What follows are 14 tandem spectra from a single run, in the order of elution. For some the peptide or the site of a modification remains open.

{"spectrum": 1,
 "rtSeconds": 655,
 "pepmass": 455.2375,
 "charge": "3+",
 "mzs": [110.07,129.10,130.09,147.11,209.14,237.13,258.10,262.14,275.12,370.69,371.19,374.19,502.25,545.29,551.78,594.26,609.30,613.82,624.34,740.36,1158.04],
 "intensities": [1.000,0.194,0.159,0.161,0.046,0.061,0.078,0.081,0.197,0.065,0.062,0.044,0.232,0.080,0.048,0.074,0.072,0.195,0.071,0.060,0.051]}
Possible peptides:
1. HHVLHHQNVDK | confident, 99%
Precursor error: +0.1 ppm
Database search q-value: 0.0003
Identified fragments: 147.11 (y1), 262.14 (y2), 740.36 (y6), 370.69 (y6^2), 545.29 (y9^2), 613.82 (y10^2), 275.12 (b2), 374.19 (b3), 624.34 (b5), 502.25 (b8^2), 551.78 (b9^2), 609.30 (b10^2), 129.10 (y1-18), 130.09 (y1-17), 209.14 (internal HV-28), 237.13 (internal HV), 110.07 (immonium H)

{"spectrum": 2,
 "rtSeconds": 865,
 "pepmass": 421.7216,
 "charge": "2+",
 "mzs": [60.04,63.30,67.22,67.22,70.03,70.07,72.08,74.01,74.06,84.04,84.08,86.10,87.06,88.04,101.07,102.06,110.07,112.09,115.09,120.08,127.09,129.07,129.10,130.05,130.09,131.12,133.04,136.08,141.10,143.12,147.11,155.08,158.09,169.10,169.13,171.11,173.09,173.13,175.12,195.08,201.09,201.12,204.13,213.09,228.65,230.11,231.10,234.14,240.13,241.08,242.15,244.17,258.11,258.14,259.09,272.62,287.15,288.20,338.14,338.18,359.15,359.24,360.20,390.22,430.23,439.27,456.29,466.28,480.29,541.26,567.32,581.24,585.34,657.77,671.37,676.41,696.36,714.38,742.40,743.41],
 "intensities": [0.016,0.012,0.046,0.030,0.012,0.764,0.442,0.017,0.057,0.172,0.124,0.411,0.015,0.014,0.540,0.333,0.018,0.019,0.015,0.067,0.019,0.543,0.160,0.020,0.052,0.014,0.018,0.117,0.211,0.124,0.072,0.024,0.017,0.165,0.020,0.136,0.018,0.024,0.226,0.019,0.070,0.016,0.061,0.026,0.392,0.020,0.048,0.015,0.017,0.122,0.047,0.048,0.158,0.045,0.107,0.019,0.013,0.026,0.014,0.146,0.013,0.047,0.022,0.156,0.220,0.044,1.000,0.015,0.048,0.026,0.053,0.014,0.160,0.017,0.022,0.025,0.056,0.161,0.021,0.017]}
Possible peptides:
1. GAEEPAIR | fairly confident, 95%
Precursor error: -0.9 ppm
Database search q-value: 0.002
Identified fragments: 175.12 (y1), 288.20 (y2), 359.24 (y3), 456.29 (y4), 228.65 (y4^2), 585.34 (y5), 714.38 (y6), 129.07 (b2), 258.11 (b3), 158.09 (y1-17), 439.27 (y4-17), 567.32 (y5-18), 696.36 (y6-18), 101.07 (a2), 230.11 (a3), 141.10 (internal PA-28), 169.10 (internal PA), 173.09 (internal AE-28), 201.09 (internal AE), 231.10 (internal EE-28), 241.08 (internal EE-18), 259.09 (internal EE), 70.07 (immonium P), 84.04 (immonium E-18), 86.10 (immonium L/I), 102.06 (immonium E), 112.09 (immonium R-17)

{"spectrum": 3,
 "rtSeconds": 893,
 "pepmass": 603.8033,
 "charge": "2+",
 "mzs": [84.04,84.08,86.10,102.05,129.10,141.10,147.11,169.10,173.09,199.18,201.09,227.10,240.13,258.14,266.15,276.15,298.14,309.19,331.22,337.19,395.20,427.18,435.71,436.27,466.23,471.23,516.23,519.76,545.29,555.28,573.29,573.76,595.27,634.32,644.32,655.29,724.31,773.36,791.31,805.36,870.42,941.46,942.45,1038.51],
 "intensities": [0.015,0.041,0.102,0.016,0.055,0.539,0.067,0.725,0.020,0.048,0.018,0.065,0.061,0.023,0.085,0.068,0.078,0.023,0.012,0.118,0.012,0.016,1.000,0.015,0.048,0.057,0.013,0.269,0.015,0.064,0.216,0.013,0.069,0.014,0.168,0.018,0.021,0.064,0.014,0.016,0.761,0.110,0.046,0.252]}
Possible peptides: none found

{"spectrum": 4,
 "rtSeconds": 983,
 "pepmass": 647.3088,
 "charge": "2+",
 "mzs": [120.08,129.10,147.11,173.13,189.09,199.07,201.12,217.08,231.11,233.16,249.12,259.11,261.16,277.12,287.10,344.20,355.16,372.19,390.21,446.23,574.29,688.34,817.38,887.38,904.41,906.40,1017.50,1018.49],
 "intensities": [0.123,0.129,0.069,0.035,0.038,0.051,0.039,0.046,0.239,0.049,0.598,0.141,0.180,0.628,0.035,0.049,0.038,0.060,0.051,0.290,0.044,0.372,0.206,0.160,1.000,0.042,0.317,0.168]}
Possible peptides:
1. EFISENQGQNK | confident, 99%
Precursor error: +2.6 ppm
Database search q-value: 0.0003
Identified fragments: 147.11 (y1), 261.16 (y2), 446.23 (y4), 574.29 (y5), 688.34 (y6), 817.38 (y7), 904.41 (y8), 1017.50 (y9), 277.12 (b2), 390.21 (b3), 129.10 (y1-18), 259.11 (b2-18), 372.19 (b3-18), 887.38 (b8-18), 249.12 (a2), 173.13 (internal IS-28), 189.09 (internal SE-28), 199.07 (internal SE-18), 201.12 (internal IS), 217.08 (internal SE), 120.08 (immonium F)

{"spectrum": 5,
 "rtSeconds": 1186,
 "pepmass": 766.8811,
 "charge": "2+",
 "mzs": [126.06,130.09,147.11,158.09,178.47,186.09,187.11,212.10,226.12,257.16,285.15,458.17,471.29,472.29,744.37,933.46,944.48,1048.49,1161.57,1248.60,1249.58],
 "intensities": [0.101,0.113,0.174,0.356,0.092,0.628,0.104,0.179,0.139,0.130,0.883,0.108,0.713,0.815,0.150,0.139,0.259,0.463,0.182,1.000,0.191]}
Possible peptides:
1. NAVSLDSENNTIQK | fairly confident, 90%
Precursor error: -0.1 ppm
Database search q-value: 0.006
Identified fragments: 147.11 (y1), 933.46 (y8), 1048.49 (y9), 1161.57 (y10), 1248.60 (y11), 186.09 (b2), 285.15 (b3), 130.09 (y1-17), 471.29 (y4-18), 158.09 (a2), 257.16 (a3), 187.11 (internal VS)

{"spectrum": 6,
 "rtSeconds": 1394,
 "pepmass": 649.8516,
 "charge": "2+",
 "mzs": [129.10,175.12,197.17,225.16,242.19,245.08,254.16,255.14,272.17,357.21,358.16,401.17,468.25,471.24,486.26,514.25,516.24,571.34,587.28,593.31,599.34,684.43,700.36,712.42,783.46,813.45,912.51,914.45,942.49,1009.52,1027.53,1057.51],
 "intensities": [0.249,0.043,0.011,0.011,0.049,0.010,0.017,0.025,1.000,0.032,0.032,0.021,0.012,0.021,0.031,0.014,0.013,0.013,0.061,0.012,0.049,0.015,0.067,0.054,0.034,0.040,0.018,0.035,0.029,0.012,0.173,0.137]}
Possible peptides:
1. KWKQNNLDPR | fairly confident, 90%
Precursor error: -0.4 ppm
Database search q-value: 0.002
Identified fragments: 175.12 (y1), 272.17 (y2), 912.51 (b7), 1027.53 (b8), 254.16 (y2-18), 255.14 (y2-17), 1009.52 (b8-18)

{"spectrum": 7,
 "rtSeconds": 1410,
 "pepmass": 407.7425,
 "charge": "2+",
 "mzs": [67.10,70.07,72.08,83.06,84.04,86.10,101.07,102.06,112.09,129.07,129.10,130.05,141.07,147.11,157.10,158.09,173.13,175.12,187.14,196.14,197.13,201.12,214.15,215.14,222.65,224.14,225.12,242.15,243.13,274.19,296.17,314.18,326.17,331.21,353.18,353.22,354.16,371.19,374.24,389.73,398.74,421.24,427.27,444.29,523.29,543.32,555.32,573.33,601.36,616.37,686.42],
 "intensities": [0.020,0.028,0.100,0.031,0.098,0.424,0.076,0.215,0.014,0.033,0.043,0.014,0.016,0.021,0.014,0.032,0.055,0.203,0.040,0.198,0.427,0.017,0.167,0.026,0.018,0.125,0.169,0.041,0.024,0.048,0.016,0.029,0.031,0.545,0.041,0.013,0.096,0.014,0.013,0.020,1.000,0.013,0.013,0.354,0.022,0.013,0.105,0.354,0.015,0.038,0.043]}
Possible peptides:
1. QLELGVR | fairly confident, 95%
Precursor error: -0.5 ppm
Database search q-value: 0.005
Identified fragments: 175.12 (y1), 274.19 (y2), 331.21 (y3), 444.29 (y4), 222.65 (y4^2), 573.33 (y5), 686.42 (y6), 242.15 (b2), 371.19 (b3), 158.09 (y1-17), 314.18 (y3-17), 427.27 (y4-17), 555.32 (y5-18), 224.14 (b2-18), 225.12 (b2-17), 353.18 (b3-18), 354.16 (b3-17), 523.29 (b5-18), 101.07 (a1), 214.15 (a2), 398.74 (precursor-18^2), 129.10 (internal GV-28), 157.10 (internal GV), 215.14 (internal LE-28), 243.13 (internal LE), 72.08 (immonium V), 84.04 (immonium E-18), 86.10 (immonium L/I), 102.06 (immonium E), 112.09 (immonium R-17)

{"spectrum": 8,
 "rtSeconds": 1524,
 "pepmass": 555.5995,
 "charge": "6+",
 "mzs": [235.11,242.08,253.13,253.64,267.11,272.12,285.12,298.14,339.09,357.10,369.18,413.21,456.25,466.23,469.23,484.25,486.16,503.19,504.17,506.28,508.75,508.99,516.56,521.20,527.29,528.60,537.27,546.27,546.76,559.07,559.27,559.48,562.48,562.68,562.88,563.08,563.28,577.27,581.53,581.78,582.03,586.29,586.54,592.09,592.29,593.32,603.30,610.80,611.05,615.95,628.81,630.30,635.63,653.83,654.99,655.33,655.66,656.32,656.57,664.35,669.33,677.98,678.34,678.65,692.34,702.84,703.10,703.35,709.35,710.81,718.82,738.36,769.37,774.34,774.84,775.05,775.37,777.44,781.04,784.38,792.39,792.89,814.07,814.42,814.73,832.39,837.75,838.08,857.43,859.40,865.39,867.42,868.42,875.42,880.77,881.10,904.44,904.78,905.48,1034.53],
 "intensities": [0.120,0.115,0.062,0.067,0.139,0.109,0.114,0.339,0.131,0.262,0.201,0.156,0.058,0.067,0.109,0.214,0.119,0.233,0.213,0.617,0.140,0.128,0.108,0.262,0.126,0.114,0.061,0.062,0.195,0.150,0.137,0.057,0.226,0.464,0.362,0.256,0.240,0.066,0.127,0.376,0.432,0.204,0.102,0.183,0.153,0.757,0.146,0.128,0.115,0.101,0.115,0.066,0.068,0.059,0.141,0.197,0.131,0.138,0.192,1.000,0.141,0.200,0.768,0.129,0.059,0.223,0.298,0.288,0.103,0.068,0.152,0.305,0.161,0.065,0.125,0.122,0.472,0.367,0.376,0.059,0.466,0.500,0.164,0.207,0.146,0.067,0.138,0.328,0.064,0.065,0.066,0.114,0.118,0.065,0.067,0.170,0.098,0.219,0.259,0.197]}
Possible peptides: unknown

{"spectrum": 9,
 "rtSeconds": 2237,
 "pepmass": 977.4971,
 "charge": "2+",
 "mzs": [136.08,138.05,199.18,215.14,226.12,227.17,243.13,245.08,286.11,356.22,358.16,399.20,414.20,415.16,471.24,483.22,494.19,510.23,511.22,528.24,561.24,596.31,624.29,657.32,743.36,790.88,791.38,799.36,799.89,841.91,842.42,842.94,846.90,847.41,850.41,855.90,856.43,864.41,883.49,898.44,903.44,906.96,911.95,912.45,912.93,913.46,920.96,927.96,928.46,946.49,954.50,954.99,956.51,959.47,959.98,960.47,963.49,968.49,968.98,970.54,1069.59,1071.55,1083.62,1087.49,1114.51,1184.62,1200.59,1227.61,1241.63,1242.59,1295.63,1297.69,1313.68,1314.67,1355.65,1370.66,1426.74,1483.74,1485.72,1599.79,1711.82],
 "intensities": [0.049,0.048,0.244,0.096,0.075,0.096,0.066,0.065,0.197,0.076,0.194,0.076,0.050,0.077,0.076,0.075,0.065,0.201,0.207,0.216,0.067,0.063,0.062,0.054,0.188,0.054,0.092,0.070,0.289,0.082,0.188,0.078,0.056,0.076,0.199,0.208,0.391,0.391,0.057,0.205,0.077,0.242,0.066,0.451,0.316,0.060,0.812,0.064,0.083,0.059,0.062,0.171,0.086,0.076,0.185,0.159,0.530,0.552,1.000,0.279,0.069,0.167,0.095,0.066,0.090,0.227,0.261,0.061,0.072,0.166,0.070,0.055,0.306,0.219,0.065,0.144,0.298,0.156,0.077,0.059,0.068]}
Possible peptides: no confident match

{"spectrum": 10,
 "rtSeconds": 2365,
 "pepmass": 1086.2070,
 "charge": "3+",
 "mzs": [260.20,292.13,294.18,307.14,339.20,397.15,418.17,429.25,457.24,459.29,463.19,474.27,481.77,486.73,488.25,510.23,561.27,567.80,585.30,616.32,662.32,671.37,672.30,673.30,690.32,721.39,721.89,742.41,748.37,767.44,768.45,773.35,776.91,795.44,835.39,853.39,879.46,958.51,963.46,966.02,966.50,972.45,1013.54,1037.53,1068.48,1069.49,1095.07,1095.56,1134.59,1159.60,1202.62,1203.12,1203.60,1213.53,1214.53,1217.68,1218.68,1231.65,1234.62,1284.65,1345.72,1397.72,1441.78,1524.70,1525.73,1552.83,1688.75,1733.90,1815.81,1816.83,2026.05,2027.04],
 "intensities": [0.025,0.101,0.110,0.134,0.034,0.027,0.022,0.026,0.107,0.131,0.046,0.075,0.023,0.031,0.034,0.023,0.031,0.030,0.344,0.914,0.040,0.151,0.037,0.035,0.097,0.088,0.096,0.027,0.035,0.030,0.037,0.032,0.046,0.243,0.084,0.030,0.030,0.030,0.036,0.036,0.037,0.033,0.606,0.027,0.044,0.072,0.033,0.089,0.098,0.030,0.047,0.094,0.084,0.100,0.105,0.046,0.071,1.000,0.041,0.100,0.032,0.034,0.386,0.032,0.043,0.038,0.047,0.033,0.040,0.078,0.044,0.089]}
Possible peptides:
1. GGGYQGGLYSGAYPPVYQPIPPASHAPDAQIK | confident, 99%
Precursor error: +0.1 ppm
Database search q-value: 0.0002
Identified fragments: 260.20 (y2), 459.29 (y4), 671.37 (y6), 742.41 (y7), 879.46 (y8), 966.50 (y9), 1037.53 (y10), 1134.59 (y11), 567.80 (y11^2), 1231.65 (y12), 616.32 (y12^2), 1441.78 (y14), 721.39 (y14^2), 2026.05 (y19), 1013.54 (y19^2), 1095.07 (y20^2), 1202.62 (y23^2), 1397.72 (y27^2), 463.19 (b5), 690.32 (b8), 853.39 (b9), 1068.48 (b12), 1524.70 (b16), 1815.81 (b18), 1552.83 (y15-17), 776.91 (y15-17^2), 672.30 (b8-18), 673.30 (b8-17), 1213.53 (b13-18), 1214.53 (b13-17), 662.32 (a8), 292.13 (internal YQ), 294.18 (internal PPV), 339.20 (internal QPI), 457.24 (internal YPPV), 488.25 (internal PVYQ), 561.27 (internal PPASHA), 585.30 (internal PPVYQ), 721.89 (y14^2 iso1), 1203.12 (y23^2 iso1), 1816.83 (b18 iso1), 2027.04 (y19 iso1)

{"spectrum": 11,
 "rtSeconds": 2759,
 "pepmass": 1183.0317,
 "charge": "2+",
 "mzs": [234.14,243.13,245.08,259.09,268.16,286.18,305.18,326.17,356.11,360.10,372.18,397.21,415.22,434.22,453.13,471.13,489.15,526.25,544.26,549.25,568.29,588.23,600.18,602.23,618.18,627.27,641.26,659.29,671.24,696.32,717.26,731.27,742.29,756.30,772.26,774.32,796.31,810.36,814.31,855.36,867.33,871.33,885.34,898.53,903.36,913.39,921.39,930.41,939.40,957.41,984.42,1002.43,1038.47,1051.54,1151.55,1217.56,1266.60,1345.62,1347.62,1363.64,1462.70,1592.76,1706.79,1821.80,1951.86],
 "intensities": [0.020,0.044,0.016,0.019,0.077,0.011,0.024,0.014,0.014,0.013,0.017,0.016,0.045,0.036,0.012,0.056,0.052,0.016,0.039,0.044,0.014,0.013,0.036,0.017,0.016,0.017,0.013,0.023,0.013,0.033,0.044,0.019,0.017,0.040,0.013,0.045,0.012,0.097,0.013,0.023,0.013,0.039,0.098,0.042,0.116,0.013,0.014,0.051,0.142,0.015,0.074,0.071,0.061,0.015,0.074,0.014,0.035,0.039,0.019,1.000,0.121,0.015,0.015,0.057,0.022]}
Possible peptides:
1. ATIEEDDEVPDLVENFDEASK | confident, 99%
Precursor error: -0.2 ppm
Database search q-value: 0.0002
Identified fragments: 234.14 (y2), 305.18 (y3), 434.22 (y4), 549.25 (y5), 696.32 (y6), 810.36 (y7), 939.40 (y8), 1038.47 (y9), 1151.55 (y10), 1266.60 (y11), 1363.64 (y12), 1462.70 (y13), 1706.79 (y15), 1821.80 (y16), 286.18 (b3), 415.22 (b4), 544.26 (b5), 659.29 (b6), 774.32 (b7), 903.36 (b8), 1002.43 (b9), 921.39 (y8-18), 1345.62 (y12-18), 268.16 (b3-18), 397.21 (b4-18), 526.25 (b5-18), 756.30 (b7-18), 885.34 (b8-18), 984.42 (b9-18), 243.13 (internal IE), 245.08 (internal ED), 259.09 (internal EE), 326.17 (internal EVP), 360.10 (internal EDD), 372.18 (internal IEE), 489.15 (internal EEDD)

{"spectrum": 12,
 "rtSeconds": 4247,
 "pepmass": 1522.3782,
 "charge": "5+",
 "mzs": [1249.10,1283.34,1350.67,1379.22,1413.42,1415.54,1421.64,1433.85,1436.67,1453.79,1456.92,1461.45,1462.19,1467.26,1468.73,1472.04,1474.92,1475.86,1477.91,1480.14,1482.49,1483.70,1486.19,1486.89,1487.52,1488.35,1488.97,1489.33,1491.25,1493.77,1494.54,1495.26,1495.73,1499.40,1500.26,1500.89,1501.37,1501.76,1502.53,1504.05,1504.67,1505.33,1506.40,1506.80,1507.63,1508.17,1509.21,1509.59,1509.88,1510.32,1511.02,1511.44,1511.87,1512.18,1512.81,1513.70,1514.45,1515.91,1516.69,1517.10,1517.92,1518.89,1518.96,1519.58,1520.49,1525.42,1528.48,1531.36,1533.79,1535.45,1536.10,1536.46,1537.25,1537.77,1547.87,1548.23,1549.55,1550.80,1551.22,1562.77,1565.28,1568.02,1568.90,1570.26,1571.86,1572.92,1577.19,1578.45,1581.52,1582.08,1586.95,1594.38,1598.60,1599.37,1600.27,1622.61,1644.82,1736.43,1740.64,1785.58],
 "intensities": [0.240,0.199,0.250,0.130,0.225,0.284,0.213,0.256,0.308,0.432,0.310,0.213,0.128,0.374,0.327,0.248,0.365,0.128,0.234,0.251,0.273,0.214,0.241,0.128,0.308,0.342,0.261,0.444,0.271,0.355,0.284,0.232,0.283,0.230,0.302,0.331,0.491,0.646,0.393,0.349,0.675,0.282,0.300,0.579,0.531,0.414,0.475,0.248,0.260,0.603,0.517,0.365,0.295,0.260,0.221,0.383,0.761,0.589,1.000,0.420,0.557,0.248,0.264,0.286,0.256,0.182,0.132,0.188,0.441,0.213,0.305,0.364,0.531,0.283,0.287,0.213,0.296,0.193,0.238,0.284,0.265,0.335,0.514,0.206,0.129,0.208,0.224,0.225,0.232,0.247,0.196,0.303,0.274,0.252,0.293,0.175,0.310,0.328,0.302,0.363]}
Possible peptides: unknown

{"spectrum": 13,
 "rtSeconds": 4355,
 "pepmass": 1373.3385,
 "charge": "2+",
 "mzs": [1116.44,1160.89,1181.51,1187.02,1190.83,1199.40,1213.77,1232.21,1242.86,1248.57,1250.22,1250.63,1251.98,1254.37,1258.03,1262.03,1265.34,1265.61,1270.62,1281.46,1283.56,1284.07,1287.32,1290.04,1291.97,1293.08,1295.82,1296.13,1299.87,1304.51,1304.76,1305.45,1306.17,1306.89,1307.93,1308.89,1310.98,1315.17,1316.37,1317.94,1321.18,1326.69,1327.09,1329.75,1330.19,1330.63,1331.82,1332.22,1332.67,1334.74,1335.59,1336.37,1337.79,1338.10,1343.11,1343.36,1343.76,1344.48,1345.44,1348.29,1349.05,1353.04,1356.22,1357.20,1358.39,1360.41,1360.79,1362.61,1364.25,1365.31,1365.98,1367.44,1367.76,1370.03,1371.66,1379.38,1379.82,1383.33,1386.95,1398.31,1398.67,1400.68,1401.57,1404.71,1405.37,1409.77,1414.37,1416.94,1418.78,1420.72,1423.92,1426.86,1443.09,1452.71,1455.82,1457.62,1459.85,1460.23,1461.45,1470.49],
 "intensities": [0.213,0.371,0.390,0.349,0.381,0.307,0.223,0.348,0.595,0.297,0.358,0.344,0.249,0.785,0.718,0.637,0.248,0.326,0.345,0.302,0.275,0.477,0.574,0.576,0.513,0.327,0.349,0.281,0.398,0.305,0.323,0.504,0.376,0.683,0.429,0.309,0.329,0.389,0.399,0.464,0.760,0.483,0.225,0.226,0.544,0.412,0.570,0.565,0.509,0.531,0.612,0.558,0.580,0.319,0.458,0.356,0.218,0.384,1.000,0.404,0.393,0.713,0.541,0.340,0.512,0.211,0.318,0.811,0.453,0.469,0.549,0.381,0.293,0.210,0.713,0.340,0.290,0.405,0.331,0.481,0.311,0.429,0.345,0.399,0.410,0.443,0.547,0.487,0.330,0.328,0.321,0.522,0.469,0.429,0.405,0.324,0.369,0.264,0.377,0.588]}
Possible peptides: unidentified

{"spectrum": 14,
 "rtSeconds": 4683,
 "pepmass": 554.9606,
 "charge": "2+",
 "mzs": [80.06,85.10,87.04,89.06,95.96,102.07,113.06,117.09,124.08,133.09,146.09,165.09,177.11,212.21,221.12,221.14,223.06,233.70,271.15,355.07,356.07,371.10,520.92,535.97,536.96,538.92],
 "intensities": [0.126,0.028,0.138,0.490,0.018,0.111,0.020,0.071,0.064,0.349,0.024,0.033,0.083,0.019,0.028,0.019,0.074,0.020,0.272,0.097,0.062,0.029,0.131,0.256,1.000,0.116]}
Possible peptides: unidentified

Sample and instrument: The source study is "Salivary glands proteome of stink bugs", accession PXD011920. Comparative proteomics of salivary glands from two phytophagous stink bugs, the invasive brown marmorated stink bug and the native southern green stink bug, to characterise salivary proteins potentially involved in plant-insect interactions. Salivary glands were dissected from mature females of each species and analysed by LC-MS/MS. Sample conditions: material: salivary glands (mature females); extract: soluble protein, trypsin digest. The peptides come from proteins digested with trypsin. Mass spectrometer: Q Exactive Plus.